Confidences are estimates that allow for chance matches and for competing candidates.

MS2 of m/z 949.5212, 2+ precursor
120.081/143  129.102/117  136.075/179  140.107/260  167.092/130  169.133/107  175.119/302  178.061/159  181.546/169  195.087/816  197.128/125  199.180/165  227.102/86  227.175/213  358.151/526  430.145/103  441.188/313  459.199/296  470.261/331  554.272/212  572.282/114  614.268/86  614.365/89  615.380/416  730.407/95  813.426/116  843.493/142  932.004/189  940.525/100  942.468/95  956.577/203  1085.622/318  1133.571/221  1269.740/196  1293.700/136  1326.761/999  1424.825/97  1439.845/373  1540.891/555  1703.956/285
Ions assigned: 175.119: y1; 615.380: y5; 730.407: y6; 843.493: y7; 956.577: y8; 1085.622: y9; 1269.740: y10; 1326.761: y11; 1439.845: y12; 1540.891: y13; 1703.956: y14; 195.087: b2; 358.151: b3; 459.199: b4; 572.282: b5; 813.426: b7; 942.468: b8; 441.188: b4-H2O; 554.272: b5-H2O; 167.092: a2; 940.525: p-H2O++; 199.180: int. II-CO; 227.175: int. II; 136.075: imm Y
Sequence: GHYTIGK(prop)EIIDLVLDR, probable, 90%
Mods: propionylation on K7; Formula: C86H140N22O26; Calculated monoisotopic mass: 1897.0309 Da; Share of listed intensity explained: 75%; Backbone bonds with an ion: 11 of 15; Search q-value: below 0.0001; Observed mass: 1897.028 Da

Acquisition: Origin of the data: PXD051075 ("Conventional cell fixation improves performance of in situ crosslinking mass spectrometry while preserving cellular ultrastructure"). Species in the dataset: Escherichia coli and Homo sapiens. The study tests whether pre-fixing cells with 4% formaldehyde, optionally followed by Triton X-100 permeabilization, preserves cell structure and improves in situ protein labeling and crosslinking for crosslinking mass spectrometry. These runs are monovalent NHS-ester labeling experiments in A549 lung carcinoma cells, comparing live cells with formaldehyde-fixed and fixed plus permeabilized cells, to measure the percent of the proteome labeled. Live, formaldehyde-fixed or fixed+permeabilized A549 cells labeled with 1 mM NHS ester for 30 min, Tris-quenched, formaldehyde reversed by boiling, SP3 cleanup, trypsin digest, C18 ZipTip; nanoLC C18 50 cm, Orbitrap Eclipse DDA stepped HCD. Conditions of this sample: strain: A549; material: cells; treatment: 4% formaldehyde fixation; dose: 1 mM labeling reagent; time: 30 min labeling; medium: Ham's F-12K with 10% FBS. Proteins were proteolysed with trypsin. Data were collected with HCD fragmentation on Orbitrap Eclipse.